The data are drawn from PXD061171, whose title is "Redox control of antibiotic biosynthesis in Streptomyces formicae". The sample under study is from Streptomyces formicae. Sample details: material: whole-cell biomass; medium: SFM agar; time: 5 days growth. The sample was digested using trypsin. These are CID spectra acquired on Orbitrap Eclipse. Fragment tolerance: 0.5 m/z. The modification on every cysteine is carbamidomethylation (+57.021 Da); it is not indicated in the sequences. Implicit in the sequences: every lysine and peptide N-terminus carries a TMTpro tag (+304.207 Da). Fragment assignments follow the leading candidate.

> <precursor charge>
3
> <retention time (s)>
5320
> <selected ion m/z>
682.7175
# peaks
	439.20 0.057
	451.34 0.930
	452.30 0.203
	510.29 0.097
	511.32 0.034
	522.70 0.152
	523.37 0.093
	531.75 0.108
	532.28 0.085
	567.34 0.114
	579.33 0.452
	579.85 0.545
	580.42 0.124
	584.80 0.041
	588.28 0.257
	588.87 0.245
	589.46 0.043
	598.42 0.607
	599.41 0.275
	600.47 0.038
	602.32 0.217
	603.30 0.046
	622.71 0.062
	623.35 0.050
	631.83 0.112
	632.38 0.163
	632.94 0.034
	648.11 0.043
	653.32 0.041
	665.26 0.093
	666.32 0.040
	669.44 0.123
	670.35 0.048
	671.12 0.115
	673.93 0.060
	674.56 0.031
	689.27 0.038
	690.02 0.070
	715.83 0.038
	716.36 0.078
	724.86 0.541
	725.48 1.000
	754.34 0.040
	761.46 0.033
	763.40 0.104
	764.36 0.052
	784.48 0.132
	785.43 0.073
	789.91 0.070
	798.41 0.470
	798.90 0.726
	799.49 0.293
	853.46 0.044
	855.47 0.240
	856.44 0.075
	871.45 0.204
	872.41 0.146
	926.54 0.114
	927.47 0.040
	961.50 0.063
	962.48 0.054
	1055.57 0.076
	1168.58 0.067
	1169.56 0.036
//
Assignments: y1 +K (451.34), y2 +F (598.42), y3 +A (669.44), y4 +D (784.48), y5 +S (871.45), b6 (761.46), b8 +AE (961.50), b9^2 +T (531.75), b10^2 +I (588.28), b11^2 +S (631.83), b13^2 +DA (724.86), b14^2 +F (798.90), y5-H2O (853.46), b10-H2O^2 (579.33), y1 isotope (452.30), y2 isotope (599.41), y3 isotope (670.35), y4 isotope (785.43), y5 isotope (872.41)
Proposed peptide: GALSGAAETISDAFK, very high
Elemental formula: C78[13C]14H150N18[15N]4O29; Calculated mass: 2045.1290 Da; Share of listed intensity explained: 47%; Bonds covered: 8 of 14; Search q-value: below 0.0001; Neutral mass: 2045.131 Da